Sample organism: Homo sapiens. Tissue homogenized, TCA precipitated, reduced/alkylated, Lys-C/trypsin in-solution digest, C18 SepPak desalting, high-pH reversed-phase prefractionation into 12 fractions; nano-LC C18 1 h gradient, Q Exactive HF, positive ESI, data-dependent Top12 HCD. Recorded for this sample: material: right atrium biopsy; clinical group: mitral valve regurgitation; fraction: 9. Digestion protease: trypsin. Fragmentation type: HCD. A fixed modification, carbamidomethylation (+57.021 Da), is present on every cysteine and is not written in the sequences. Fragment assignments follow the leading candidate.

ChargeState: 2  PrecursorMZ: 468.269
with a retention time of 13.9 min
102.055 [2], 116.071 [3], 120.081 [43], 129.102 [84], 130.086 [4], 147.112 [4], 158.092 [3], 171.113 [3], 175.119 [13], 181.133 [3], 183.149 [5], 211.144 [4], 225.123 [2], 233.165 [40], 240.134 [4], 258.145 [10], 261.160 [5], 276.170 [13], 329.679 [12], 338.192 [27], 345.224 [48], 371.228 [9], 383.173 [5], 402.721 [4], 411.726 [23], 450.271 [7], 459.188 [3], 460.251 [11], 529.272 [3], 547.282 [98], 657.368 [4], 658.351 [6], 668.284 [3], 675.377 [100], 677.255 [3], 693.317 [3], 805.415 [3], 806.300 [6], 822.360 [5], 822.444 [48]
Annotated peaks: 120.081 imm. F, 158.092 y1-NH3+, 171.113 internal-GL, 175.119 y1+, 233.165 a2+, 261.160 b2+, 276.170 internal-FK, 329.679 y6-NH3++, 338.192 y6++, 345.224 y3+, 402.721 y7-H2O++, 411.726 y7++, 460.251 y4+, 529.272 y5-H2O+, 547.282 y5+, 657.368 y6-H2O+, 658.351 y6-NH3+, 675.377 y6+, 805.415 y7-NH3+, 822.444 y7+
Plausible peptides:
- IFKSDGLR, probability 0.99
Calculated mass: 934.5236 Da | Measured neutral mass: 934.523 Da | Residues the ladder does not order: G6-L7